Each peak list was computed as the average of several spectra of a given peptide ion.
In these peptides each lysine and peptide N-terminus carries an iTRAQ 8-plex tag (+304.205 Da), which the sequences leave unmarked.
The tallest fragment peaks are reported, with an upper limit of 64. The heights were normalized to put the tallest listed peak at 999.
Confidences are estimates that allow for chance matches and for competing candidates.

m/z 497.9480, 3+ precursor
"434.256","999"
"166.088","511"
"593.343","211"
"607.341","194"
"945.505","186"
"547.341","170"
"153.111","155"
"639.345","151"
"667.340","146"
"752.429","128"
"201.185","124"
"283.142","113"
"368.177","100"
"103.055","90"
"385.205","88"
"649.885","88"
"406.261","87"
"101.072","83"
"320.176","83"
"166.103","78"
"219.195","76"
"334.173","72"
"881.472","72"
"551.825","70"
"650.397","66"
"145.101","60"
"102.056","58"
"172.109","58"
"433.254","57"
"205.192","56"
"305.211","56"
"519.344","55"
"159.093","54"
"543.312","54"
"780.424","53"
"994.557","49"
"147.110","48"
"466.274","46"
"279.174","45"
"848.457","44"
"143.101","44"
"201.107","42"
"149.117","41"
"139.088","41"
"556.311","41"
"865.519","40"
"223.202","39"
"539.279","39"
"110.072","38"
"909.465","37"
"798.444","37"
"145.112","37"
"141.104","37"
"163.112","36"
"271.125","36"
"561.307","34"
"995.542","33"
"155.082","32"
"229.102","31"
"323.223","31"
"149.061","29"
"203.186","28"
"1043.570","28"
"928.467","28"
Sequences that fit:
- EIPMRPGQLF - 99%
Modified residues: only the fixed ones
Chemical formula: C61[13C]7H110N17[15N]O17S
Cleavages seen: 7 of 9
Fragment matches:
166.088 y1
279.174 y2
561.307 y5
848.457 y7
945.505 y8
434.256 b1
547.341 b2
466.274 b5++
543.312 b7++
607.341 b8++
406.261 a1
519.344 a2
155.082 internal PG
201.107 internal PM-CO
229.102 internal PM
283.142 internal PGQ
385.205 internal PMR
539.279 internal PMRPG
667.340 internal PMRPGQ
101.072 immonium Q
102.056 immonium E
305.211 intact tag

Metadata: Sample organism: Escherichia coli. Fragmentation used: HCD.